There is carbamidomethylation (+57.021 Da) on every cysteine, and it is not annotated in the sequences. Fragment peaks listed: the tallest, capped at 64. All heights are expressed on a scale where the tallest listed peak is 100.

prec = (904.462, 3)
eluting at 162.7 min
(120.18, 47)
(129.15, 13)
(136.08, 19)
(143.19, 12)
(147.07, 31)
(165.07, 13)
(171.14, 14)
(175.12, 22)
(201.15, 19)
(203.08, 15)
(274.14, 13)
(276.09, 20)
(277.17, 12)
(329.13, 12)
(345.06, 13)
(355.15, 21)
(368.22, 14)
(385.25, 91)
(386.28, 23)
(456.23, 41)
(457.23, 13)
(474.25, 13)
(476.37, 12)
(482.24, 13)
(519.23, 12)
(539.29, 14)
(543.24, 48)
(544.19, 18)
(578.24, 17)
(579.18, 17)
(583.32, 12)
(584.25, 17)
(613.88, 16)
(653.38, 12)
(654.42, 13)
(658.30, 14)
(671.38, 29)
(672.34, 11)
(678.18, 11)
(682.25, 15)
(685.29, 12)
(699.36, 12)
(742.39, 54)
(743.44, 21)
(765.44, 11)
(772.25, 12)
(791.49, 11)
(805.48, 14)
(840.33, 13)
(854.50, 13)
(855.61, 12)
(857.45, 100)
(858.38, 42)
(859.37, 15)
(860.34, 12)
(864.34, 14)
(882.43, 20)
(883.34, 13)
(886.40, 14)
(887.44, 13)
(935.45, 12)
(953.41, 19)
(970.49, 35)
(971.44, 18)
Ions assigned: [(175.12, "y1 +R"), (385.25, "y3 +PL"), (456.23, "y4 +A"), (543.24, "y5 +S"), (671.38, "y6 +Q"), (742.39, "y7 +A"), (857.45, "y8 +D"), (970.49, "y9 +L"), (171.14, "b2 +VA"), (329.13, "b4 +GT"), (519.23, "b5 +W(kyn)"), (682.25, "b6 +Y"), (882.43, "b8 +SL"), (953.41, "b9 +A"), (368.22, "y3-NH3"), (653.38, "y6-H2O"), (935.45, "b9-H2O"), (143.19, "a2"), (136.08, "imm Y"), (386.28, "y3 isotope"), (457.23, "y4 isotope"), (544.19, "y5 isotope"), (672.34, "y6 isotope"), (858.38, "y8 isotope"), (883.34, "b8 isotope"), (971.44, "y9 isotope")]
Proposed peptides:
1. VAGTW(kyn)YSLAMAASDISLLDAQSAPLR - high
Modified residues: oxidation to kynurenine on W5
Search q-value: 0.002
Protein match: Beta-lactoglobulin (LGB, P02754)
Organism: Bos taurus
Measured neutral mass: 2710.364 Da
Stretches of unproven order: V1-A2, G3-T4, S7-L8, M10-L17, P24-L25

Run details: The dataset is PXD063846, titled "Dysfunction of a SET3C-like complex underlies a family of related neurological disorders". Species sampled: Mus musculus. Protein cleavage by trypsin. Fragmented by HCD. Fragment tolerance: 0.5 m/z.